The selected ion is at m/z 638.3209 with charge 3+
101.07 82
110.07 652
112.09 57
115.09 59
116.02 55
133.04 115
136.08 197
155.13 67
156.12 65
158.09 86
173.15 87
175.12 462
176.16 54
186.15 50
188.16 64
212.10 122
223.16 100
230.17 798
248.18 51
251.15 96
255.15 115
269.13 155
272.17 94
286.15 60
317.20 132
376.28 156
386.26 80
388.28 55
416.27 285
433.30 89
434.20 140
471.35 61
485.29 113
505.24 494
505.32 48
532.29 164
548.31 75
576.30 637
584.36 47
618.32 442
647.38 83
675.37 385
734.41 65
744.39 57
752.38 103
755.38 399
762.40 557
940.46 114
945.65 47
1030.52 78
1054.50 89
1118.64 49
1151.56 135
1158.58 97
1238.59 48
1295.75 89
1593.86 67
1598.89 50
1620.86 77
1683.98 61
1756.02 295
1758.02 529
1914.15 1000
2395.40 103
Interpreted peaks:
y1 +R 175.12
y4 +SGD 434.20
y5 +A 505.24
y6 +L 618.32
y7 +H 755.38
y9 +GQ 940.46
y10 +N 1054.50
y11 +P 1151.56
y12 +S 1238.59
b1 +(tmt)-S 317.20
b2 +V 416.27
b3 +C(cam) 576.30
b4 +V 675.37
b5 +S 762.40
b8 +PNG 1030.52
b9 +Q 1158.58
y1-17 158.09
b5-18 744.39
a2 388.28
a3 548.31
a4 647.38
a5 734.41
int(PN) 212.10
int(HL-28) 223.16
int(HL) 251.15
int(PNG) 269.13
immonium Q 101.07
immonium H 110.07
immonium R-17 112.09
immonium C(cam) 133.04
cleaved tag 230.17
Call: (tmt)-SVC(cam)VSPNGQHLASGDR
Chance of being right: 99%
Modified residues: a TMT 6/10/11-plex tag on the N-terminus and carbamidomethylation on C3
Elemental formula: C75[13C]4H130N25[15N]O27S
Calculated monoisotopic mass: 1911.9424 Da
Intensity explained: 63%
Cleavages seen: 13 of 15
Protein match: Mitogen-activated protein kinase-binding protein 1 (MAPKBP1, O60336)
Organism: Homo sapiens
Neutral mass: 1911.941 Da
Stretches of unproven order: S13-D15

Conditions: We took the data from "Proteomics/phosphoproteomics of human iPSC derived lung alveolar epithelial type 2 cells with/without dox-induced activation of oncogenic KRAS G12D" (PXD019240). Sample: Homo sapiens. The sample: strain: iPSC line with NKX2-1 GFP and SFTPC tdTomato reporters; material: iPSC-derived alveolar epithelial type 2 cells; genotype: doxycycline-inducible KRAS G12D in AAVS1; extract: whole proteome; tmt mix: doxycycline vs vehicle. enzyme=trypsin. Spectrometer: Q Exactive HF-X. Fragment peaks have been charge-reduced to 1+ wherever their charge could be determined.